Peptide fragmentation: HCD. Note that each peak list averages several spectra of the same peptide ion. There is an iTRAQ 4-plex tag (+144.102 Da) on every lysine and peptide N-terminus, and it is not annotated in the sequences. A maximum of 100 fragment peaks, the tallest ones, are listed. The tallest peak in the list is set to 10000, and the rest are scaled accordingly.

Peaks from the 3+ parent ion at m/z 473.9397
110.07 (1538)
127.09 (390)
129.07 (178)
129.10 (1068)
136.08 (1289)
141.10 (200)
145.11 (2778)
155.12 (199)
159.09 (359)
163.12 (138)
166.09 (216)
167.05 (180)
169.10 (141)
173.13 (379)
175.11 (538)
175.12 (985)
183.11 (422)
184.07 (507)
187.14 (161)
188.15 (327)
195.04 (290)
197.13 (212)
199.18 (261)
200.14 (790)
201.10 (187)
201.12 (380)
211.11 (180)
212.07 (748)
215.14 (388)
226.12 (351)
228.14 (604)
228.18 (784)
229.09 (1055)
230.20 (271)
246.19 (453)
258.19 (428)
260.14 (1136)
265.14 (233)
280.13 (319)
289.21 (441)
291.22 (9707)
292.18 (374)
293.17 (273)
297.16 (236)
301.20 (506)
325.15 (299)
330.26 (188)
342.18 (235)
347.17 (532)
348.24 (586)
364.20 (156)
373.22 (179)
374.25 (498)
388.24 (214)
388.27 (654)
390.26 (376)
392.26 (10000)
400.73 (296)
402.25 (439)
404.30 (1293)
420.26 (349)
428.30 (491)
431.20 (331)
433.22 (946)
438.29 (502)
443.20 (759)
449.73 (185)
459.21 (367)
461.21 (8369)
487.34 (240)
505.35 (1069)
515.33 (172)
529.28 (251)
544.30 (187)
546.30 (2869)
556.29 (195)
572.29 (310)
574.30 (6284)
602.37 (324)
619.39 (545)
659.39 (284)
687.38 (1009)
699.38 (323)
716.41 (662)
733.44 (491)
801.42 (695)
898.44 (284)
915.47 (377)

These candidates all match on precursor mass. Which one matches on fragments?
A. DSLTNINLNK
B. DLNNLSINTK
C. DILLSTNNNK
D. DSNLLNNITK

D
A count of matched b and y ions gives 3 for A, 6 for B, 3 for C and 12 for D.

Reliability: high
What each peak is: 145.11 tag ion, 187.14 IT-CO internal, 197.13 IT-H2O internal, 200.14 NL-CO internal, 201.10 NN-CO internal, 215.14 IT internal, 228.14 NL internal, 229.09 NN internal, 260.14 b1, 291.22 y1, 342.18 LNN internal, 347.17 b2, 374.25 y2-H2O, 392.26 y2, 433.22 a3, 443.20 b3-H2O, 461.21 b3, 487.34 y3-H2O, 505.35 y3, 546.30 a4, 556.29 b4-H2O, 574.30 b4, 602.37 y4-NH3, 619.39 y4, 659.39 a5, 687.38 b5, 716.41 y5-NH3, 733.44 y5, 801.42 b6, 898.44 b7-NH3, 915.47 b7